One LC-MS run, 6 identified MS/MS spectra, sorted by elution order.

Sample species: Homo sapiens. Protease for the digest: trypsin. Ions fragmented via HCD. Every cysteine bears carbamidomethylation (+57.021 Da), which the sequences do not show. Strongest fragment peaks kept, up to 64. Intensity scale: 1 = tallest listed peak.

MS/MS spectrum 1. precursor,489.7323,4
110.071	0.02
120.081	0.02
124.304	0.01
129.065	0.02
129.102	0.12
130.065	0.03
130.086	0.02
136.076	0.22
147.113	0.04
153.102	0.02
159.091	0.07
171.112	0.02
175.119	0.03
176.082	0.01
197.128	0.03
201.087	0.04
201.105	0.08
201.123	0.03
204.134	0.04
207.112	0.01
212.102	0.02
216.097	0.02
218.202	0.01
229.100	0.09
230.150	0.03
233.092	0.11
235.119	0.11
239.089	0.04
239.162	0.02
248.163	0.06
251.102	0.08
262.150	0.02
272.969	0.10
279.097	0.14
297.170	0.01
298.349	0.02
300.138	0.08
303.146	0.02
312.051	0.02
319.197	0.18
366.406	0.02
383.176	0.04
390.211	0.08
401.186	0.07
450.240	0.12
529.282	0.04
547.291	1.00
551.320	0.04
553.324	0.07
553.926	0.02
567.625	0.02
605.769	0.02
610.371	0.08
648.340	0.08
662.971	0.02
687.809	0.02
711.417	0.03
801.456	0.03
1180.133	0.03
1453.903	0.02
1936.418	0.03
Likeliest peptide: YDPHTGHWTNVTPMATK (fairly high, 90%)
Elemental formula: C87H126N24O26S | Share of listed intensity explained: 69%
Assigned peaks: [(147.113, "y1"), (248.163, "y2"), (319.197, "y3"), (450.240, "y4"), (547.291, "y5"), (648.340, "y6"), (279.097, "b2"), (129.102, "y1-H2O"), (130.086, "y1-NH3"), (230.150, "y2-H2O"), (529.282, "y5-H2O"), (251.102, "a2"), (201.105, "internal PM-CO"), (201.123, "internal VT"), (216.097, "internal TN"), (229.100, "internal PM"), (235.119, "internal PH"), (300.138, "internal PMA"), (401.186, "internal TPMA"), (110.071, "immonium H"), (136.076, "immonium Y"), (159.091, "immonium W")]

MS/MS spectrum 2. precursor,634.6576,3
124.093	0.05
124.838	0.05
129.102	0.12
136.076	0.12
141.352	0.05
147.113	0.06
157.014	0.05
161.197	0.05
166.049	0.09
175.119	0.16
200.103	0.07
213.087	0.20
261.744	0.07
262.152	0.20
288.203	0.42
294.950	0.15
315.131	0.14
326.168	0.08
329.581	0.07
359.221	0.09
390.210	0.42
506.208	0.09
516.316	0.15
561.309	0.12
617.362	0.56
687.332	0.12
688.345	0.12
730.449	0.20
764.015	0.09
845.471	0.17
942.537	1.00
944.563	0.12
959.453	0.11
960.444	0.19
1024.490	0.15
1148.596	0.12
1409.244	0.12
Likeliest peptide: KDENSINGTPDITVEIR with an M+1 precursor (fairly high, 85%)
Elemental formula: C79H133N23O31 | Share of listed intensity explained: 50%
Assigned peaks: [(175.119, "y1"), (288.203, "y2"), (516.316, "y4"), (617.362, "y5"), (730.449, "y6"), (845.471, "y7"), (942.537, "y8"), (687.332, "b6"), (959.453, "b9"), (213.087, "internal PD")]

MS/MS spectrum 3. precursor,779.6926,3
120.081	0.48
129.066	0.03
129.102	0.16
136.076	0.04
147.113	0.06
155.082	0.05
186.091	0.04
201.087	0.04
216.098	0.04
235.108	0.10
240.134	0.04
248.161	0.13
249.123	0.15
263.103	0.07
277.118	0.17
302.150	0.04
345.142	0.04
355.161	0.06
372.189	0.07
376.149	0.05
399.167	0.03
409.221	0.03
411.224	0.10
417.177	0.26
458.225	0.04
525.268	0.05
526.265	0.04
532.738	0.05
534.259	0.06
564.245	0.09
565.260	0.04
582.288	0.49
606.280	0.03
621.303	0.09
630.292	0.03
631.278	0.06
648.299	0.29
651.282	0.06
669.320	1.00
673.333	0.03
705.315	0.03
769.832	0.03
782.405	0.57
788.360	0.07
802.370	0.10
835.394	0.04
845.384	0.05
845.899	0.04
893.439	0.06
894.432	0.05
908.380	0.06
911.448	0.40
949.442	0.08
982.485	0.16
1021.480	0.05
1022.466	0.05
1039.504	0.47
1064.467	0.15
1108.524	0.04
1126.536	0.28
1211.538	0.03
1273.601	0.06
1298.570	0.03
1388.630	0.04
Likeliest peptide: FQ[Deamidated]KENPGFDFSGAEISGNYTK (high, 99%)
Elemental formula: C105H149N25O36 | Share of listed intensity explained: 89%
Assigned peaks: [(147.113, "y1"), (248.161, "y2"), (411.224, "y3"), (525.268, "y4"), (582.288, "y5"), (669.320, "y6"), (782.405, "y7"), (911.448, "y8"), (982.485, "y9"), (1039.504, "y10"), (1126.536, "y11"), (1273.601, "y12"), (1388.630, "y13"), (845.384, "y16 2+"), (277.118, "b2"), (534.259, "b4"), (648.299, "b5"), (802.370, "b7"), (949.442, "b8"), (1064.467, "b9"), (532.738, "b9 2+"), (1211.538, "b10"), (1298.570, "b11"), (129.102, "y1-H2O"), (565.260, "y5-NH3"), (893.439, "y8-H2O"), (1108.524, "y11-H2O"), (630.292, "b5-H2O"), (631.278, "b5-NH3"), (769.832, "b14-NH3 2+"), (249.123, "a2"), (129.066, "internal GA"), (155.082, "internal PG"), (201.087, "internal AE"), (216.098, "internal SGA"), (235.108, "internal FS"), (263.103, "internal FD"), (302.150, "internal PGF"), (345.142, "internal SGAE"), (372.189, "internal KEN"), (417.177, "internal PGFD"), (564.245, "internal PGFDF"), (651.282, "internal PGFDFS"), (120.081, "immonium F"), (136.076, "immonium Y")]

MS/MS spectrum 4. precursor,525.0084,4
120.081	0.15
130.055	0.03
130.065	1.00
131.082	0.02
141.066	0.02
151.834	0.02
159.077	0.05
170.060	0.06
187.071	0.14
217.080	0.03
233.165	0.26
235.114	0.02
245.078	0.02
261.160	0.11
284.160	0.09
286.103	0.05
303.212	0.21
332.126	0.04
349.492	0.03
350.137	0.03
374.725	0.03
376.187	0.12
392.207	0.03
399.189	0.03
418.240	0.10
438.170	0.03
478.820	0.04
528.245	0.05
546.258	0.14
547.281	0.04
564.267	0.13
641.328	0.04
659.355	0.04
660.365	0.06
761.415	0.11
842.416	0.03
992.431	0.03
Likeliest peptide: LFDSTIADEGTWTLEDRK (fairly high, 90%)
Elemental formula: C92H141N23O33 | Share of listed intensity explained: 52%
Assigned peaks: [(303.212, "y2"), (418.240, "y3"), (547.281, "y4"), (660.365, "y5"), (761.415, "y6"), (261.160, "b2"), (376.187, "b3"), (564.267, "b5"), (546.258, "b5-H2O"), (233.165, "a2"), (131.082, "internal GT-CO"), (141.066, "internal GT-H2O"), (159.077, "internal GT"), (187.071, "internal AD"), (217.080, "internal DE-CO"), (245.078, "internal DE"), (332.126, "internal FDS-H2O"), (350.137, "internal FDS"), (120.081, "immonium F")]

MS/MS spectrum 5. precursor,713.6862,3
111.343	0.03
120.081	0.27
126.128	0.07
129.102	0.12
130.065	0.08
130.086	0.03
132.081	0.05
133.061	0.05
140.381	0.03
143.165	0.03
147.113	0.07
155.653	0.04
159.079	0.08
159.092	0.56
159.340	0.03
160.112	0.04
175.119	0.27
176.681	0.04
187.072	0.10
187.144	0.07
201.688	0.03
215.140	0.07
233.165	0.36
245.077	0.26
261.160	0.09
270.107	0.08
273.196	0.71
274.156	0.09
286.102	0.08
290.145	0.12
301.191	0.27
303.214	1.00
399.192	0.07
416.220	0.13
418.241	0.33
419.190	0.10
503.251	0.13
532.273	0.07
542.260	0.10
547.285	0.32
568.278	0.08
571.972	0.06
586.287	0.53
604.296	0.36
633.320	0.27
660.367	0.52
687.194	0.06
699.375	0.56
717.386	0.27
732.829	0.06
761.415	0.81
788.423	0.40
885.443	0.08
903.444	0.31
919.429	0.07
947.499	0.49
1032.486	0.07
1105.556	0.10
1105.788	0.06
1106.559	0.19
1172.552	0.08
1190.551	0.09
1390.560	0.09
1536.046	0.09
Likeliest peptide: [Acetyl]-LFDSTIADEGTWTLEDRK (fairly high, 90%)
Elemental formula: C94H143N23O34 | Share of listed intensity explained: 38%
Assigned peaks: [(147.113, "y1"), (303.214, "y2"), (418.241, "y3"), (547.285, "y4"), (660.367, "y5"), (761.415, "y6"), (947.499, "y7"), (1105.556, "y9"), (129.102, "y1-H2O"), (130.086, "y1-NH3"), (120.081, "immonium F"), (159.092, "immonium W")]

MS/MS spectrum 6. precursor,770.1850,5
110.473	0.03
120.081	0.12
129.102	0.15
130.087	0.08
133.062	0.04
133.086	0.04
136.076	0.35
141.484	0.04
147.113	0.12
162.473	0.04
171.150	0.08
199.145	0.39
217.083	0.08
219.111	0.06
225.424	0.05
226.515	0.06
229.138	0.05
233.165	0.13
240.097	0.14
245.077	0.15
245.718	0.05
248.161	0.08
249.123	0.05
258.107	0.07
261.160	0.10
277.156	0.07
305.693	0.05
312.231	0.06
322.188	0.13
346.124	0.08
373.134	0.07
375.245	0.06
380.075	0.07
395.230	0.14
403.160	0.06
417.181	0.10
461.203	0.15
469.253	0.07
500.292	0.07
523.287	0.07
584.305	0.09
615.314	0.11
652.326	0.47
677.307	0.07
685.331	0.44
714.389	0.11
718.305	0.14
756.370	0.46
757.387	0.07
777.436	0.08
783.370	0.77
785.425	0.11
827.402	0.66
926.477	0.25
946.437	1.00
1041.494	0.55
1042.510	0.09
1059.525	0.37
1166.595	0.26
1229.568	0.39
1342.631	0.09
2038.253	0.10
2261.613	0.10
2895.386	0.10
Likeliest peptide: KYLKPSGNMFPTIGDVHLAPFTDEQLYMEQFTK with an M+1 precursor (fairly high, 90%)
Elemental formula: C177H265N41O51S2 | Share of listed intensity explained: 54%
Assigned peaks: [(147.113, "y1"), (248.161, "y2"), (395.230, "y3"), (523.287, "y4"), (652.326, "y5"), (783.370, "y6"), (946.437, "y7"), (1059.525, "y8"), (1166.595, "b10"), (129.102, "y1-H2O"), (130.087, "y1-NH3"), (1041.494, "y8-H2O"), (1042.510, "y8-NH3"), (217.083, "internal TD"), (240.097, "internal EQ-H2O"), (245.077, "internal DE"), (249.123, "internal FT"), (258.107, "internal EQ"), (277.156, "internal YL"), (322.188, "internal HLA"), (346.124, "internal TDE"), (373.134, "internal DEQ"), (461.203, "internal PFTD"), (718.305, "internal PFTDEQ"), (120.081, "immonium F"), (136.076, "immonium Y")]